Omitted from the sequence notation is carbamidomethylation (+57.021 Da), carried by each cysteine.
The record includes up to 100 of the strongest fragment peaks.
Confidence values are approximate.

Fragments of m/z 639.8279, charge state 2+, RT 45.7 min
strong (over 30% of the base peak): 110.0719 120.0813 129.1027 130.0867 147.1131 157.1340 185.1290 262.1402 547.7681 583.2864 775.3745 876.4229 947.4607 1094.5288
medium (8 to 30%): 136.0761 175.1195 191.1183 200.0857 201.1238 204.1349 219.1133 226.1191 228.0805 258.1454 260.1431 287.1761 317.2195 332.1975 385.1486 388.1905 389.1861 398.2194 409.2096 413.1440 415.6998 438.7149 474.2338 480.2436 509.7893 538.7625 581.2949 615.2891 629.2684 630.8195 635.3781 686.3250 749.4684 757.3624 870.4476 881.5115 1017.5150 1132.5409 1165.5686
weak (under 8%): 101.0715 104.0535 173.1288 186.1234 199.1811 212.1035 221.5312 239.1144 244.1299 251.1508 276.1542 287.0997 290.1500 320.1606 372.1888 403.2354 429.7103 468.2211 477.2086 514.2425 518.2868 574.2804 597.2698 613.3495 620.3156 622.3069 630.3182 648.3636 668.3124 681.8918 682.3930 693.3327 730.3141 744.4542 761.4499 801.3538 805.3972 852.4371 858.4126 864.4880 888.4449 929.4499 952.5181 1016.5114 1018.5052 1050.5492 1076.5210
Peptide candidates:
1) LAFATHGTAFDK, 0.99
Modified residues: none
Elemental formula: C59H87N15O17
Share of listed intensity explained: 68%
From protein: Disks large homolog 5 (DLG5, Q8TDM6)
Residues: 167-178
Protein's organism: Homo sapiens
Measured neutral mass: 1277.641 Da
Order taken from the database: H6-G7
Annotation: 110.07 (immonium H) | 120.08 (immonium F) | 129.10 (y1-H2O) | 130.09 (y1-NH3) | 147.11 (y1) | 157.13 (a2) | 185.13 (b2) | 191.12 (internal AF-CO) | 219.11 (internal AF) | 239.11 (internal TH) | 244.13 (y2-H2O) | 262.14 (y2) | 290.15 (internal AFA) | 320.16 (internal FAT) | 332.20 (b3) | 388.19 (y7(2+)) | 403.24 (b4) | 409.21 (y3) | 429.71 (y8-H2O(2+)) | 438.71 (y8(2+)) | 474.23 (y9(2+)) | 480.24 (y4) | 538.76 (y10-H2O(2+)) | 547.77 (y10(2+)) | 574.28 (y11-H2O(2+)) | 581.29 (y5) | 583.29 (y11(2+)) | 630.82 (parent-H2O(2+)) | 757.36 (y7-H2O) | 775.37 (y7) | 852.44 (b9-H2O) | 858.41 (y8-H2O) | 870.45 (b9) | 876.42 (y8) | 929.45 (y9-H2O) | 947.46 (y9) | 1017.52 (b10) | 1076.52 (y10-H2O) | 1094.53 (y10) | 1132.54 (b11) | 1165.57 (y11)
Likely also present: FLHHLIIEEK [z=2] - 276.15 (y2) | 398.22 (b3) | 518.29 (y4) | 648.36 (b5) | 744.45 (y6) | 761.45 (b6) | 881.51 (y7)

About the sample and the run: Biological source: Homo sapiens. Recorded for this sample: material: bladder tissue; method: LC-MS/MS, Q Exactive HF. Digestion protease: trypsin. These are HCD spectra.